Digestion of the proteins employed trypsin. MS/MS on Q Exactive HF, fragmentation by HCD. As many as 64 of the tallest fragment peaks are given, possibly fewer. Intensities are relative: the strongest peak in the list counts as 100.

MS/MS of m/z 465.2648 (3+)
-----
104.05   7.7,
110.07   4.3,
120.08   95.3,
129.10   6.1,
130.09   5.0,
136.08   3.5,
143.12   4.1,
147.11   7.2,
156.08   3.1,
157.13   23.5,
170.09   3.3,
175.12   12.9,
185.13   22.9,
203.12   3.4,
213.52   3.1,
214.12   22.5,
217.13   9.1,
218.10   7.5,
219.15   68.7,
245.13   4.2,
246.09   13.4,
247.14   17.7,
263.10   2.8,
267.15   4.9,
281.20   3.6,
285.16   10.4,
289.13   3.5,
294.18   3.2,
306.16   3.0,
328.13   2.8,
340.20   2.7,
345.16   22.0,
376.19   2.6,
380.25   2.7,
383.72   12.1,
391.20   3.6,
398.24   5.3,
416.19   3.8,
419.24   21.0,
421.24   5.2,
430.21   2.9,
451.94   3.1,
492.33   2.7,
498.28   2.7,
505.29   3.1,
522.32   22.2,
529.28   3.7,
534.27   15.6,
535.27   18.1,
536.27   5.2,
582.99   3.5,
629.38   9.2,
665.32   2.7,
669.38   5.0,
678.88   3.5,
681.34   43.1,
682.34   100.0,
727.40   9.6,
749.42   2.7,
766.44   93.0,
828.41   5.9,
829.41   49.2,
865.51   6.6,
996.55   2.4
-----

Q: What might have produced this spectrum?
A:
* LAVNMVPFPRLH	0.99

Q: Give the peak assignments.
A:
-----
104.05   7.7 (Imm-M),
110.07   4.3 (Imm-H),
120.08   95.3 (Imm-F),
129.10   6.1 (?),
130.09   5.0 (?),
136.08   3.5 (?),
143.12   4.1 (?),
147.11   7.2 (?),
156.08   3.1 (y1),
157.13   23.5 (a2),
170.09   3.3 (?),
175.12   12.9 (?),
185.13   22.9 (b2),
203.12   3.4 (?),
213.52   3.1 (?),
214.12   22.5 (?),
217.13   9.1 (?),
218.10   7.5 (?),
219.15   68.7 (?),
245.13   4.2 (?),
246.09   13.4 (?),
247.14   17.7 (?),
263.10   2.8 (?),
267.15   4.9 (?),
281.20   3.6 (?),
285.16   10.4 (int AVN),
289.13   3.5 (?),
294.18   3.2 (?),
306.16   3.0 (?),
328.13   2.8 (?),
340.20   2.7 (?),
345.16   22.0 (int VNM),
376.19   2.6 (?),
380.25   2.7 (?),
383.72   12.1 (y6²⁺),
391.20   3.6 (?),
398.24   5.3 (b4),
416.19   3.8 (?),
419.24   21.0 (?),
421.24   5.2 (?),
430.21   2.9 (?),
451.94   3.1 (?),
492.33   2.7 (?),
498.28   2.7 (int PFPR),
505.29   3.1 (y4-NH3),
522.32   22.2 (y4),
529.28   3.7 (b5),
534.27   15.6 (?),
535.27   18.1 (?),
536.27   5.2 (?),
582.99   3.5 (?),
629.38   9.2 (?),
665.32   2.7 (?),
669.38   5.0 (y5),
678.88   3.5 (?),
681.34   43.1 (?),
682.34   100.0 (?),
727.40   9.6 (?),
749.42   2.7 (y6-NH3),
766.44   93.0 (y6),
828.41   5.9 (?),
829.41   49.2 (?),
865.51   6.6 (y7),
996.55   2.4 (y8)
-----

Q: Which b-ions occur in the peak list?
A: b2, b4 and b5.

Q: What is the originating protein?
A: Tubulin beta-3 chain (Tubb3, Q9ERD7), residues 253 to 264; it is shared, with other genes numbering 7.

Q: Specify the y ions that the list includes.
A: y1, y4, y5, y6, y7 and y8.

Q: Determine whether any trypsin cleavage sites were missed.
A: 1; cleavage was missed after R10.